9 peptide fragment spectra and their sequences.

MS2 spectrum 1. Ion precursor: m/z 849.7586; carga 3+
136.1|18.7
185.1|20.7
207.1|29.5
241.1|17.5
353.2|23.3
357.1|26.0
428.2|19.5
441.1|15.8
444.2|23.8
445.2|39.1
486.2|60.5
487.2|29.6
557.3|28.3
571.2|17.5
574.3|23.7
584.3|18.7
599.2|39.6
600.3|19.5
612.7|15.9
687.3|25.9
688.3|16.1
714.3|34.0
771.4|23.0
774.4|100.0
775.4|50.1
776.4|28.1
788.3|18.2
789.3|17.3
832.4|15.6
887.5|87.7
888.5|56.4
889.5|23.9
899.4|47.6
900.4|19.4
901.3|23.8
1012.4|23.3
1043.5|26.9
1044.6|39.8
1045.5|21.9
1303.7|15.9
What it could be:
1. AYPSWDIDGQLEEGVISLENLAK | strong, 90%
Monoisotopic mass: 2546.2540 Da
Backbone bonds with an ion: 6 of 22
Source protein: Vitamin K epoxide reductase (Tery_0104, Q11A69)
Residues: 266-288
Identified fragments: 445.2 is y4, 574.3 is y5 +E, 687.3 is y6 +L, 774.4 is y7 +S, 887.5 is y8 +I, 444.2 is y8(2+), 1043.5 is y10 +GV, 428.2 is y4-NH3, 557.3 is y5-NH3, 207.1 is a2, 136.1 is immonium Y, 775.4 is y7 isotope, 888.5 is y8 isotope

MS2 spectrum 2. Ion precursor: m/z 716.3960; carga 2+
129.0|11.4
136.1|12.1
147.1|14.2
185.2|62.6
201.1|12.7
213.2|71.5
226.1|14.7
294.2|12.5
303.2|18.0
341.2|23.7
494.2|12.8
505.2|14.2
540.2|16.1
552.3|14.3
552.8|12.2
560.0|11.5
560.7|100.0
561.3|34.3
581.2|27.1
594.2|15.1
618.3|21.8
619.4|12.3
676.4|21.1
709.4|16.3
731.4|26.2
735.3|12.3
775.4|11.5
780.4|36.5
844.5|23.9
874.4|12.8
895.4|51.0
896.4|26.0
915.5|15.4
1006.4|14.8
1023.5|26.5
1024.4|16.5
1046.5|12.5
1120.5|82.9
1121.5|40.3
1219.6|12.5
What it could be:
1. LVVPQDAQSSLFK | very strong, 99%
Monoisotopic mass: 1430.7769 Da
Backbone bonds with an ion: 9 of 12
Source protein: Major facilitator superfamily MFS_1 (Tery_3273, Q10ZD9)
Residues: 132-144
Identified fragments: 147.1 is y1 +K, 494.2 is y4 +SLF, 581.2 is y5 +S, 709.4 is y6 +Q, 780.4 is y7 +A, 895.4 is y8 +D, 1023.5 is y9 +Q, 1120.5 is y10 +P, 560.7 is y10(2+), 1219.6 is y11 +V, 213.2 is b2 +LV, 129.0 is y1-H2O, 1006.4 is y9-NH3, 185.2 is a2, 294.2 is y2 or b3-H2O, 896.4 is y8 isotope, 1024.4 is y9 isotope, 1121.5 is y10 isotope

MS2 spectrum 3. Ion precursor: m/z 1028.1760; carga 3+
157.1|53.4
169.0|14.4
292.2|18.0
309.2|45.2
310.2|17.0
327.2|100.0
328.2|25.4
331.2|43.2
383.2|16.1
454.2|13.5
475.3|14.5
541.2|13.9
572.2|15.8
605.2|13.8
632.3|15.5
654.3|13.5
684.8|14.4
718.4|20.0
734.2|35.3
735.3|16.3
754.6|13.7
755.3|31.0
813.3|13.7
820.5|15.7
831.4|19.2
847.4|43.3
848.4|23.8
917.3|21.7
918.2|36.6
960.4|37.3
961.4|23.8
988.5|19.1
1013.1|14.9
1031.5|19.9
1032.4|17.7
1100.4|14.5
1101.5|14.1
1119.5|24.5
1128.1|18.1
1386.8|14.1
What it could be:
1. [Gln->pyro-Glu]-QQDHLELIASENFTSPAVMAAQGSVLTNK | very strong, 99%
Monoisotopic mass: 3081.5077 Da
Backbone bonds with an ion: 14 of 28
Source protein: Serine hydroxymethyltransferase (glyA, Q111H1)
Residues: 25-53
Identified fragments: 475.3 is y4, 331.2 is y6(2+) +SV, 718.4 is y7 +G, 917.3 is y9 +AQ, 988.5 is y10 +A, 1119.5 is y11 +M, 1386.8 is y14 +PAV, 918.2 is y18(2+), 605.2 is b5, 734.2 is b6 +E, 847.4 is b7 +L, 960.4 is b8 +I, 1031.5 is b9 +A, 755.3 is b13(2+), 1100.4 is b10-H2O, 327.2 is a3, 735.3 is b6 isotope, 848.4 is b7 isotope, 961.4 is b8 isotope

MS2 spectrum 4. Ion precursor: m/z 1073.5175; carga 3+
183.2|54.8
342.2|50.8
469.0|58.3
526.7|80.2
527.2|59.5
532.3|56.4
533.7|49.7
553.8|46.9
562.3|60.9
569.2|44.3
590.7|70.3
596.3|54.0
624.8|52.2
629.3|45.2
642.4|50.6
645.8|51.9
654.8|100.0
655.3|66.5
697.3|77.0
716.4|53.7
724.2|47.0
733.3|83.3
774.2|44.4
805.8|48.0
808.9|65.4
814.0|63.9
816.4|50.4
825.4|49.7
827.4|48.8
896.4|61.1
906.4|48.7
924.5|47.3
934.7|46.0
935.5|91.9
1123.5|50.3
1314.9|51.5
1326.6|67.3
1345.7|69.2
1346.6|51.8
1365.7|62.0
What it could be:
1. NNGTHTVTVQAGAGLVADSVAETEYEETINK | strong, 90%
Monoisotopic mass: 3217.5375 Da
Backbone bonds with an ion: 10 of 30
Source protein: Anthranilate synthase component 1 (trpE, Q10Y36)
Residues: 467-497
Identified fragments: 733.3 is y6, 896.4 is y7 +Y, 1326.6 is y11, 724.2 is b7, 825.4 is b8 +T, 924.5 is b9 +V, 526.7 is b10(2+) +Q, 1123.5 is b11 +A, 562.3 is b11(2+), 590.7 is b12(2+) +G, 654.8 is b14(2+) +AG

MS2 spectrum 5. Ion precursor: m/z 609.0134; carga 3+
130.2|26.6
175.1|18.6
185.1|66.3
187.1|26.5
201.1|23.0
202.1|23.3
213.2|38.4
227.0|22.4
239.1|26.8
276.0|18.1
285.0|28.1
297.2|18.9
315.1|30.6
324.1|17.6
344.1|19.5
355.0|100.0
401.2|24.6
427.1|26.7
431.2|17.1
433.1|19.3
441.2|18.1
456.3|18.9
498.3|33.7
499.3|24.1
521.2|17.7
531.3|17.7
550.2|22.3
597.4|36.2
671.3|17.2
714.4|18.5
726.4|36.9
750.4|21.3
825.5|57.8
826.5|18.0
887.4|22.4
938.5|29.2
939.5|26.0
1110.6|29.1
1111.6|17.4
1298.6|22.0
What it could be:
1. IVNSLGMTALVEVHTLK | very strong, 99%
Monoisotopic mass: 1824.0179 Da
Backbone bonds with an ion: 9 of 16
Source protein: Indole-3-glycerol phosphate synthase (trpC, Q10ZM7)
Residues: 184-200
Identified fragments: 498.3 is y4, 597.4 is y5 +V, 726.4 is y6 +E, 825.5 is y7 +V, 938.5 is y8 +L, 1110.6 is y10 +TA, 1298.6 is y12 +GM, 750.4 is y14(2+) +SL, 213.2 is b2 +IV, 887.4 is b9, 550.2 is b11(2+) +LV, 344.1 is y3-NH3, 185.1 is a2, 826.5 is y7 isotope, 1111.6 is y10 isotope

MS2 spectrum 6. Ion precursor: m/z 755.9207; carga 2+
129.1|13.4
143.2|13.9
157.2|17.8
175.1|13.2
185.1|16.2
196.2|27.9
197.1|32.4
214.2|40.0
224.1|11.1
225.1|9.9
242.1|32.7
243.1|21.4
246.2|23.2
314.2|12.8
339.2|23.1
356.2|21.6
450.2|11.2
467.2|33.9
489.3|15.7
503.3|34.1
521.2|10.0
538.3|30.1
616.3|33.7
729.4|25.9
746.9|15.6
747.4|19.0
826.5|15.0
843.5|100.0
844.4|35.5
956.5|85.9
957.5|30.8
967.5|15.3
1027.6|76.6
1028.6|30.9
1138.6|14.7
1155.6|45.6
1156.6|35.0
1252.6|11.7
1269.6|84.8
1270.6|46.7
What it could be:
1. QINQAINLIQEAR | very strong, 99%
Monoisotopic mass: 1509.8263 Da
Backbone bonds with an ion: 10 of 12
Source protein: Acetolactate synthase (Tery_2843, Q110Q7)
Residues: 206-218
Identified fragments: 175.1 is y1 +R, 246.2 is y2 +A, 503.3 is y4 +QE, 616.3 is y5 +I, 729.4 is y6 +L, 843.5 is y7 +N, 956.5 is y8 +I, 1027.6 is y9 +A, 1155.6 is y10 +Q, 1269.6 is y11 +N, 242.1 is b2 +QI, 356.2 is b3 +N, 157.2 is y1-H2O, 826.5 is y7-NH3, 1138.6 is y10-NH3, 1252.6 is y11-NH3, 224.1 is b2-H2O, 339.2 is b3-NH3, 467.2 is b4-NH3, 538.3 is b5-NH3, 214.2 is a2, 746.9 is precursor-H2O(2+), 844.4 is y7 isotope, 957.5 is y8 isotope, 1028.6 is y9 isotope, 1156.6 is y10 isotope, 1270.6 is y11 isotope

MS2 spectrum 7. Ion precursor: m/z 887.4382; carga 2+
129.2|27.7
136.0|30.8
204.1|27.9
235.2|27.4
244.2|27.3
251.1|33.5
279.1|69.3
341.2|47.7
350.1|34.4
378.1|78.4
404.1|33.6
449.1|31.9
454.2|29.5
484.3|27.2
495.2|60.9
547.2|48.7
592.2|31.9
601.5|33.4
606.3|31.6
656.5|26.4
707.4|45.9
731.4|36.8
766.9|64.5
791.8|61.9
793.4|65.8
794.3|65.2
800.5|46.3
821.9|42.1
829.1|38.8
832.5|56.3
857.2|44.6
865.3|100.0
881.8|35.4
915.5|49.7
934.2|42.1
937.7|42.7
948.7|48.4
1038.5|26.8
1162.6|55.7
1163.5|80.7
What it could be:
1. DYVAYPAISAVEYGQK | strong, 90%
Monoisotopic mass: 1772.8621 Da
Backbone bonds with an ion: 5 of 15
Source protein: Alpha amylase, catalytic region (Tery_4392, Q10WJ4)
Residues: 290-305
Identified fragments: 495.2 is y4, 1162.6 is y11, 279.1 is b2 +DY, 378.1 is b3 +V, 449.1 is b4 +A, 251.1 is a2, 350.1 is a3, 129.2 is y1-H2O or y2-H2O(2+), 136.0 is immonium Y

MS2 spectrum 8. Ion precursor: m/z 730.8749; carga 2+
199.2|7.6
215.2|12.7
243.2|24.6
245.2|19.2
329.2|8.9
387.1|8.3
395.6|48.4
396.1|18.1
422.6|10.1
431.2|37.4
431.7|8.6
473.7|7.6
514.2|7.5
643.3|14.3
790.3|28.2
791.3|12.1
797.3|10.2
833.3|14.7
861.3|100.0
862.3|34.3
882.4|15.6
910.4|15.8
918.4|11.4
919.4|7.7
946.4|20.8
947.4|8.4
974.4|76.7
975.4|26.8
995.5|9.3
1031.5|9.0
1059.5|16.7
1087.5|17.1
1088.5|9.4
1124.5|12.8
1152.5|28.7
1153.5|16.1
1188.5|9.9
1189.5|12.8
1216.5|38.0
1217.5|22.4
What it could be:
1. RGDNAEM[Oxidation]AIIELI | very strong, 99%
Monoisotopic mass: 1459.7341 Da
Backbone bonds with an ion: 8 of 12
Source protein: Large ribosomal subunit protein bL17 (rplQ, Q110D2)
Residues: 104-116
Identified fragments: 245.2 is y2 +LI, 947.4 is y8, 329.2 is b3 +RGD, 514.2 is b5 +NA, 643.3 is b6 +E, 790.3 is b7 +M[Oxidation], 395.6 is b7(2+), 861.3 is b8 +A, 431.2 is b8(2+), 974.4 is b9 +I, 1087.5 is b10 +I, 1216.5 is b11 +E, 833.3 is a8, 946.4 is a9, 1059.5 is a10, 1188.5 is a11, 791.3 is b7 isotope, 862.3 is b8 isotope, 975.4 is b9 isotope, 1088.5 is b10 isotope, 1217.5 is b11 isotope

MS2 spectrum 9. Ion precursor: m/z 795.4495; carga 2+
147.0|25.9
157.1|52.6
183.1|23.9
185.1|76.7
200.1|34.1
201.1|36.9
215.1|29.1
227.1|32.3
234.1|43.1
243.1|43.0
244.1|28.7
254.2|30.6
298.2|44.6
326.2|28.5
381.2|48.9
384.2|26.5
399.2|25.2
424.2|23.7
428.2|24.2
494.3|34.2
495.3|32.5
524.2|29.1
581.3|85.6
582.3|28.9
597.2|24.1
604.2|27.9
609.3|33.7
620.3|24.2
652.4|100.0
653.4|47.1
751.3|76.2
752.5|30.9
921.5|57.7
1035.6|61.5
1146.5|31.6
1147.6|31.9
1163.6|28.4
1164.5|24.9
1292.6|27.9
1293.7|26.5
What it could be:
1. ALLEQNGLVASLFSK | very strong, 99%
Monoisotopic mass: 1588.8825 Da
Backbone bonds with an ion: 12 of 14
Source protein: Chaperone protein ClpB (clpB, Q118T1)
Residues: 40-54
Identified fragments: 147.0 is y1 +K, 234.1 is y2 +S, 381.2 is y3 +F, 494.3 is y4 +L, 581.3 is y5 +S, 652.4 is y6 +A, 751.3 is y7 +V, 921.5 is y9 +GL, 1035.6 is y10 +N, 1163.6 is y11 +Q, 1292.6 is y12 +E, 185.1 is b2 +AL, 298.2 is b3 +L, 157.1 is a2, 399.2 is a4, 653.4 is y6 isotope, 752.5 is y7 isotope, 1164.5 is y11 isotope, 1293.7 is y12 isotope

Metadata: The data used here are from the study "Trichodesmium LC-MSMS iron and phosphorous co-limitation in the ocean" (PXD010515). Sample: Trichodesmium erythraeum IMS101. Sample details: strain: IMS101. Protein cleavage by trypsin. Spectrometer: Orbitrap Fusion. Fragments were measured at unit resolution, so match them within 0.5 m/z.